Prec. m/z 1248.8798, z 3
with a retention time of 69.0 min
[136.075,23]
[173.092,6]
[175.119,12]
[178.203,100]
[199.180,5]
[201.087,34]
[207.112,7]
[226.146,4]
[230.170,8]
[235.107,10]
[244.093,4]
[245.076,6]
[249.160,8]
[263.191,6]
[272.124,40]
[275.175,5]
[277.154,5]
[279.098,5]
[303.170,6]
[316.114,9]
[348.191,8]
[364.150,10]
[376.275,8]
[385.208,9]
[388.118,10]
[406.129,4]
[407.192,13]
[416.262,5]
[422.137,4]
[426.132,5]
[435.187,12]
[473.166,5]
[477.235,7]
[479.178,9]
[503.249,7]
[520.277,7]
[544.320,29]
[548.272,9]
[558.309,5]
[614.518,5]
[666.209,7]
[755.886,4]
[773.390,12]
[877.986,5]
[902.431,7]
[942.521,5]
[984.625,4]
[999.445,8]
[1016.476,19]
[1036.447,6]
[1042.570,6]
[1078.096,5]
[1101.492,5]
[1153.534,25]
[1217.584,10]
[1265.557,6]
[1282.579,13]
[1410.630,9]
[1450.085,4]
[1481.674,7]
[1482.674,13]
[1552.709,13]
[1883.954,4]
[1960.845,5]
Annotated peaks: 272.124 is b(3), 201.087 is b(2), 544.320 is y(4), 1153.534 is y(9), 136.075 is imm Y, 1016.476 is y(8), 407.192 is a(4), 1282.579 is y(10), 1552.709 is y(13), 773.390 is y(6), 175.119 is y(1), 435.187 is b(4), 235.107 is AY internal, 364.150 is EAY internal, 388.118 is EEM[+15.9949]-H2O internal, 548.272 is b(5), 479.178 is YDEA internal, 1410.630 is y(11), 316.114 is DEA internal, 249.160 is YL-CO internal, 999.445 is y(8)-NH3, 348.191 is AYL internal, 902.431 is y(7), 207.112 is AY-CO internal, 520.277 is a(5), 1481.674 is y(12), 477.235 is EAYL internal, 1265.557 is y(10)-NH3, 173.092 is a(2), 245.076 is DE internal, 426.132 is M[+15.9949]YD internal, 473.166 is NEND internal, 277.154 is YL internal, 279.098 is YD internal, 416.262 is y(3), 244.093 is QD internal, 406.129 is EEM[+15.9949] internal
Match: AEAYLIEEM[+15.9949]YDEAIQDYEAAQEHNENDQQIR
Chance of being right: 99%
PTMs: oxidation on M9; Formula: C158H234N42O62S; Monoisotopic mass: 3743.6169 Da; Precursor mass error: +0.2 ppm; Matched intensity: 62%; Protein match: DnaJ homolog subfamily C member 3 (Dnajc3, Q91YW3); Organism: Mus musculus; Order not fixed by the main ion series: A1-E2, I6-E18, N26-D27, Q29-I30

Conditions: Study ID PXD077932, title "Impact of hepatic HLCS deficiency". The sample analysed here came from Mus musculus. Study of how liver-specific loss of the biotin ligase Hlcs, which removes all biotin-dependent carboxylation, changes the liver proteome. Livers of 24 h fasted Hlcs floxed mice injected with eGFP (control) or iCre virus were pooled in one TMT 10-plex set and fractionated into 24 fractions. Sample details: run type: fraction series; material: liver; genotype: Hlcs floxed; time: 24 h fasted; tmt mix: eGFP-injected control and iCre-injected Hlcs liver knockout; fraction: 23. Digestion enzyme: trypsin. Fragmentation: HCD; instrument: Orbitrap Fusion Lumos.